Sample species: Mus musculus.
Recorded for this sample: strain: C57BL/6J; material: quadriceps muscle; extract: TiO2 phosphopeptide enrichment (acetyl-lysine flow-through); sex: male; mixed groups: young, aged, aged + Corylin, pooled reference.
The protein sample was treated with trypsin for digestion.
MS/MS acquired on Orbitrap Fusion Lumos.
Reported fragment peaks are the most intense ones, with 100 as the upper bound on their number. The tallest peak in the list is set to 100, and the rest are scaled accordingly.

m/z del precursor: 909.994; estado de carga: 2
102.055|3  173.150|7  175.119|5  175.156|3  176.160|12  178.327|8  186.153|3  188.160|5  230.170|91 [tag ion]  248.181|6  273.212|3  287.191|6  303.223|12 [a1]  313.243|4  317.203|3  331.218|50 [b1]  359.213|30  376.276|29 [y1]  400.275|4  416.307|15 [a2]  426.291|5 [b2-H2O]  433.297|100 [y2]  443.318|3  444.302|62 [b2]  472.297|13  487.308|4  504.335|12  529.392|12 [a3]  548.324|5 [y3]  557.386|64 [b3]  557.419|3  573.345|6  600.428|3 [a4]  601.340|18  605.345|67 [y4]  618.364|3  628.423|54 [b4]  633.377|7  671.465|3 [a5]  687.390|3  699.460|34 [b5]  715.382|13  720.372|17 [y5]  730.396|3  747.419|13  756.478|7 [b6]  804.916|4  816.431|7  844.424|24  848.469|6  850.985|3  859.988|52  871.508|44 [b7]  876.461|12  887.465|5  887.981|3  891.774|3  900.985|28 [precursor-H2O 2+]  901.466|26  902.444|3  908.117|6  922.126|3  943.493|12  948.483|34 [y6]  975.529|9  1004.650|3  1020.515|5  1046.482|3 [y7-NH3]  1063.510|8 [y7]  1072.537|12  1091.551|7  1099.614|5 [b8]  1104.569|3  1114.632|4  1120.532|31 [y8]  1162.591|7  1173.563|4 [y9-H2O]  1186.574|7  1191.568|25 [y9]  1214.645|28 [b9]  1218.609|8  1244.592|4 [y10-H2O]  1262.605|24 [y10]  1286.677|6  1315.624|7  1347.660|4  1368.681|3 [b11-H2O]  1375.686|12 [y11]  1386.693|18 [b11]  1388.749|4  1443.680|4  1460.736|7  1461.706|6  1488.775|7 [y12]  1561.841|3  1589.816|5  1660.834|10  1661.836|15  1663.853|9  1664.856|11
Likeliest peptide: [+229.1629]-TLLAAGDK[+100.0160]DGDGK[+229.1629]
Posterior probability: 90%
PTMs: a TMT 6/10/11-plex tag on the N-terminus, succinylation on K8 and a TMT 6/10/11-plex tag on K13
Elemental formula: C72[13C]8H133N17[15N]2O28
Theoretical neutral mass: 1817.9777 Da
Explained intensity: 63%
Backbone bonds with an ion: 12 of 12
Protein match: Parvalbumin alpha (Pvalb, P32848)
Species: Mus musculus
Measured neutral mass: 1817.973 Da
Residues the ladder does not order: none